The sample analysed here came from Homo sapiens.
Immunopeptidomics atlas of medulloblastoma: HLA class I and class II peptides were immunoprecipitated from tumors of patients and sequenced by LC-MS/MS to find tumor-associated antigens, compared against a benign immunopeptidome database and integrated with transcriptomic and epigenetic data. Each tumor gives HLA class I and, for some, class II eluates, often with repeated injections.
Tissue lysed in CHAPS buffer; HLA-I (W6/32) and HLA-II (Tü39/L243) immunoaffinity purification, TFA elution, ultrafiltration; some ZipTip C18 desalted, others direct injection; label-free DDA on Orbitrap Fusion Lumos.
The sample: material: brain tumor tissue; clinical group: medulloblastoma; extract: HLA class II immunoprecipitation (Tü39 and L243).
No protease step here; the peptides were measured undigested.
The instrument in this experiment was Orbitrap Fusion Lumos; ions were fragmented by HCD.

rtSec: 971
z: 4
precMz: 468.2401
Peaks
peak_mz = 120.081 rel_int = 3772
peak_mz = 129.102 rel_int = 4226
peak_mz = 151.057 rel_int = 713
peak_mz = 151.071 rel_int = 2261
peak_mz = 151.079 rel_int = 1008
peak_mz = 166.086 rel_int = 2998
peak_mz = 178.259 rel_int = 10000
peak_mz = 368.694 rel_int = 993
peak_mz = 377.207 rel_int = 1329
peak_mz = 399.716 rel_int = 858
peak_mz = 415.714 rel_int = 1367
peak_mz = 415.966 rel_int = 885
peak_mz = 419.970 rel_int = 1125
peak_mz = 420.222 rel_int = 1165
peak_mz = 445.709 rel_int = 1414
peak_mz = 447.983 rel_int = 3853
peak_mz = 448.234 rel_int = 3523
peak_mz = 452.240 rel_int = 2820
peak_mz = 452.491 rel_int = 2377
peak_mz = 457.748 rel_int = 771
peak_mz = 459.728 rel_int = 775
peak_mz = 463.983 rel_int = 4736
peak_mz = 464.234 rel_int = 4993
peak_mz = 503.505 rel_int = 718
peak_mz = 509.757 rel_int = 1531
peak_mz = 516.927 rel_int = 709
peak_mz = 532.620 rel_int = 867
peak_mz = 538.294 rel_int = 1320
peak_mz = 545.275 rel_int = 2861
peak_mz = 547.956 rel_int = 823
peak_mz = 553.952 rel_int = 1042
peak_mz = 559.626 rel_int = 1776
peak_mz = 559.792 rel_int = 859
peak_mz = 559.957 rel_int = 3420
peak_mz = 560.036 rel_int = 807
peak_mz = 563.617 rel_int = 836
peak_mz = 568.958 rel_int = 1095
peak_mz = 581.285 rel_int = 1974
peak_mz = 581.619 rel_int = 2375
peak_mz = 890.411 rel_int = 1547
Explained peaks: y(1) at 166.086; y(8) at 890.411; y(8)²⁺ at 445.709; y(9)²⁺ at 509.757; y(10)²⁺ at 545.275; y(15)³⁺ at 581.285; b(15)³⁺ at 568.958; precursor-CH4SO⁴⁺ at 452.240; precursor-NH3⁴⁺ at 463.983; imm F at 120.081; precursor-CH4SO⁴⁺ M+1 at 452.491; precursor-NH3⁴⁺ M+1 at 464.234; y(15)³⁺ M+1 at 581.619
Putative peptide: KSRM(ox)YVAKGSARESHF
Est. probability: 0.90
Mods: oxidation on M4; Molecular formula: C80H128N26O24S; Calculated mass: 1868.9316 Da; Mass error: -0.1 ppm; Explained intensity: 42%; Bond coverage: 5 of 15; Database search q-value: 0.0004; Protein: Thrombospondin-2 (THBS2, P35442); Observed mass: 1868.931 Da